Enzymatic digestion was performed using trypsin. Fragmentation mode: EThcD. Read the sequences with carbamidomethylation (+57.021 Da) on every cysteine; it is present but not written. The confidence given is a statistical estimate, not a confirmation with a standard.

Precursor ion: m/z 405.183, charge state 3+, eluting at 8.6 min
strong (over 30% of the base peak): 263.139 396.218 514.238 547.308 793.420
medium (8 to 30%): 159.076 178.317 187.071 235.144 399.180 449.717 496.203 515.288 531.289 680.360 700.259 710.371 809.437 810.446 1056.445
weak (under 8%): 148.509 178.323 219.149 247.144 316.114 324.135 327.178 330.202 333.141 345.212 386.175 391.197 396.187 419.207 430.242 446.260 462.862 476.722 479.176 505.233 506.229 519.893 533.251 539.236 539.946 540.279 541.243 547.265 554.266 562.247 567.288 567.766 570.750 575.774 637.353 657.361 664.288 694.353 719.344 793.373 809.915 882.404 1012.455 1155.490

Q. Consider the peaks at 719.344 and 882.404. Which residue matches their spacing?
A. Observed difference: 163.060. Matching residue: tyrosine (Y). Residue mass: 163.063.

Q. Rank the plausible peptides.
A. GEEYM[Oxidation]GKPMR [probable]

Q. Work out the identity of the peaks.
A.
y7 2+	449.717
y8 2+	514.238
y9 3+	386.175
z4	515.288
z6	719.344
z7	882.404
z8 2+	506.229
z9 2+	570.750
b2	187.071
b3	316.114
b4	479.176
c3	333.141
c4	496.203
c6	700.259
c9	1056.445
y8-H2O 2+	505.233
z8+H	1012.455
a2	159.076
parent-H2O 3+	399.180
Probably mixed in: VYTTTPK, 2+, precursor 405.22. Ions: b2 263.139, y3 345.212, y4 446.260, y5 547.308, y6 710.371